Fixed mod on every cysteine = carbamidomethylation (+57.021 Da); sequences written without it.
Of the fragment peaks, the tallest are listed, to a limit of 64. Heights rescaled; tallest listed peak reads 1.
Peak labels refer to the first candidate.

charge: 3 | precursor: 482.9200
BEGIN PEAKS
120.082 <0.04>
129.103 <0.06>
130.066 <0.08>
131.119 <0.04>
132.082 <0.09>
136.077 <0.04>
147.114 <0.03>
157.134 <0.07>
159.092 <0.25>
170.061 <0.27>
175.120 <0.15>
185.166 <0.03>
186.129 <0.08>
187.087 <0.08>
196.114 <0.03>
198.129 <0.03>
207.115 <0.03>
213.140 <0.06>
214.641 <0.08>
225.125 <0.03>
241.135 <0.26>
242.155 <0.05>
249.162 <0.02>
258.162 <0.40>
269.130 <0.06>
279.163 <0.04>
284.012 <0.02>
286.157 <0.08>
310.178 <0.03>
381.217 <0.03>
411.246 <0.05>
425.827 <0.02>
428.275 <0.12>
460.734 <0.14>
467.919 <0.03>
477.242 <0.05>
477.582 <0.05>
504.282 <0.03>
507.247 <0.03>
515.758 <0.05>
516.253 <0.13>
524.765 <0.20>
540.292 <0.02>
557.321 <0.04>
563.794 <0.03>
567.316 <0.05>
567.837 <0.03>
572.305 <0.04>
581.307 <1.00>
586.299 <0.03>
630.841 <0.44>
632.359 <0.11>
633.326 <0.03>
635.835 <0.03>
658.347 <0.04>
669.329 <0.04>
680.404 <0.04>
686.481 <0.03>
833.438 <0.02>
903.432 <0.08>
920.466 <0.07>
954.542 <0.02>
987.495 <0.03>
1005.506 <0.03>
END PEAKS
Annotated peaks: y(1) +R at 175.120, y(3) +PR at 428.275, y(3) 2+ at 214.641, y(4) +E at 557.321, y(4) 2+ at 279.163, y(6) +FE at 833.438, y(7) +S at 920.466, y(7) 2+ at 460.734, y(8) 2+ +Q at 524.765, y(9) 2+ +L at 581.307, y(10) 2+ +V at 630.841, b(2) +WV at 286.157, y(3)-NH3 at 411.246, y(4)-NH3 at 540.292, y(5)-NH3 at 669.329, y(7)-NH3 at 903.432, y(8)-H2O 2+ at 515.758, y(8)-NH3 2+ at 516.253, y(9)-H2O 2+ at 572.305, a(2) at 258.162, imm F at 120.082, imm W at 159.092
Best candidate: WVLQSFEEPRR (strong, 90%)
Calculated monoisotopic mass: 1445.7415 Da; Mass error: -2.3 ppm; Bonds covered: 8 of 10; Protein: Cingulin (CGN, Q9P2M7); Observed mass: 1445.738 Da; Residues the ladder does not order: F6-E7, P9-R10

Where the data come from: Sample from Homo sapiens. Fragmentation: HCD.